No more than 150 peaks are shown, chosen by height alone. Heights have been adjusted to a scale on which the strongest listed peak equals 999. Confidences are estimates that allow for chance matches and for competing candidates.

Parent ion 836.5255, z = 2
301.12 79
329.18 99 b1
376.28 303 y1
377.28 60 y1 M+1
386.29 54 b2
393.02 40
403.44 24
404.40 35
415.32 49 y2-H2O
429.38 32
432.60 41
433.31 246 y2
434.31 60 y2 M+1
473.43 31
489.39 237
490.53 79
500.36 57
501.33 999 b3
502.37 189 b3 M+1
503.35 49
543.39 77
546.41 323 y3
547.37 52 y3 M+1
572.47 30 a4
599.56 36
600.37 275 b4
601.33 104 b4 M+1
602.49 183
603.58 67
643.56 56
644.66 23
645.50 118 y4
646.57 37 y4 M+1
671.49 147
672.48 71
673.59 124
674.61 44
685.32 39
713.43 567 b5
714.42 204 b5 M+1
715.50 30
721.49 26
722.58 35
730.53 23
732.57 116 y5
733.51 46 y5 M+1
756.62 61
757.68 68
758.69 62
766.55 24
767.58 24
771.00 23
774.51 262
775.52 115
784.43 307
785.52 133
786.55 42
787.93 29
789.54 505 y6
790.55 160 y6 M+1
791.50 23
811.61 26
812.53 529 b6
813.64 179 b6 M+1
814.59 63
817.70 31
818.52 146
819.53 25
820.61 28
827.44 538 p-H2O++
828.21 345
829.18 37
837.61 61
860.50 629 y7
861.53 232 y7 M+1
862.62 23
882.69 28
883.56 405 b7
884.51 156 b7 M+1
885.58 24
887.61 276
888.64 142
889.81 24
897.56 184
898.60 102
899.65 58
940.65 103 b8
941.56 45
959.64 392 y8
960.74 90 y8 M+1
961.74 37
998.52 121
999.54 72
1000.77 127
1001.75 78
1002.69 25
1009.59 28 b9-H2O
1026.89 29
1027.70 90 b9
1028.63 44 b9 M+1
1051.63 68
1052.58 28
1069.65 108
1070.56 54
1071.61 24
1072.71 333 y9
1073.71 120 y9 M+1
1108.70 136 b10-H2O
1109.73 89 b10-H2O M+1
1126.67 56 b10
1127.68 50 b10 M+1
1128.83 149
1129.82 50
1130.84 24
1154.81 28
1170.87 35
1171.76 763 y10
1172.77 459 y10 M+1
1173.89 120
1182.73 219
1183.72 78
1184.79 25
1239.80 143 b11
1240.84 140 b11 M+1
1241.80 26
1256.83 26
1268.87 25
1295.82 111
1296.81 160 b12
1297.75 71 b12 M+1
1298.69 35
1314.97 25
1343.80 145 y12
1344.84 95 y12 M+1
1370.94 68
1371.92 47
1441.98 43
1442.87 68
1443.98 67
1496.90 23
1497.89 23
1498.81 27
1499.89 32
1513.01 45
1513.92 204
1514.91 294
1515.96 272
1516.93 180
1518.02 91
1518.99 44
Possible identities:
1. [TMT6plex]-VGDVLVAGSVLGK[TMT6plex]	0.99
Mods: a TMT 6/10/11-plex tag on the N-terminus and a TMT 6/10/11-plex tag on K13
Formula: C70[13C]8H136N16[15N]2O21
Theoretical neutral mass: 1671.0337 Da
Backbone bonds with an ion: 12 of 12
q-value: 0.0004
Precursor neutral mass: 1671.036 Da
Residues the ladder does not order: none

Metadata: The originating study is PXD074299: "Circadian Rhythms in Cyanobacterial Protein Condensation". Material from Synechococcus elongatus PCC 7942 = FACHB-805 was analysed. Experimental condition: strain: PCC 7942; time: dusk; extract: soluble supernatant fraction. Digest: trypsin. Fragmentation by CID; spectra measured on Orbitrap Fusion Lumos. Fragment m/z values are accurate only to about 0.5.